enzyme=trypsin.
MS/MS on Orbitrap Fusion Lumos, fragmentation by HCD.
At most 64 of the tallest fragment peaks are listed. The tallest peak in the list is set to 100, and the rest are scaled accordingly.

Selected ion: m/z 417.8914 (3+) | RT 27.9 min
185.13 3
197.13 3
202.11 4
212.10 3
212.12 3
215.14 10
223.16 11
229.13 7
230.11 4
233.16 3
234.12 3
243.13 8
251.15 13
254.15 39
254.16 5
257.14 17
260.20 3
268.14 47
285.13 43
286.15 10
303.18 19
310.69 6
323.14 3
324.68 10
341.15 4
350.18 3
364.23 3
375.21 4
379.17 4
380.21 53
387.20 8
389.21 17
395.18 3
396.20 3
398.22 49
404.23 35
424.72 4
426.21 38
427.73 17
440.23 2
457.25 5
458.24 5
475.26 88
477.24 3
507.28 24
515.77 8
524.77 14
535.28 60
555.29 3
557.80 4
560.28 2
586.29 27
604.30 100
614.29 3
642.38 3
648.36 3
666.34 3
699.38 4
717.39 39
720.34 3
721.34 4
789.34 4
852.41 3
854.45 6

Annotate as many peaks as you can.
303.18	y3 +GAR
404.23	y4 +T
475.26	y5 +A
604.30	y6 +E
717.39	y7 +L
854.45	y8 +H
427.73	y8++
557.80	y10++ +FL
285.13	b2 +HF
398.22	b3 +L
535.28	b4 +H
268.14	b4++
648.36	b5 +L
324.68	b5++
389.21	b6++ +E
424.72	b7++ +A
229.13	y2-NH3
286.15	y3-NH3
387.20	y4-NH3
457.25	y5-H2O
458.24	y5-NH3
586.29	y6-H2O
699.38	y7-H2O
380.21	b3-H2O
257.14	a2
507.28	a4
212.10	internal ATG-H2O
215.14	internal LE-CO
223.16	internal LH-CO
230.11	internal ATG
243.13	internal LE
251.15	internal LH
364.23	internal LHL

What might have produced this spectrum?
HFLHLEATGAR 99%

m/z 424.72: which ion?
Assignment for m/z 424.72: b7++, i.e. the first 7 residues (HFLHLEA), charge 2+.

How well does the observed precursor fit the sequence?
Using the theoretical m/z of 417.8913, one obtains an error of +0.3 ppm.

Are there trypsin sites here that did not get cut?
No site was missed.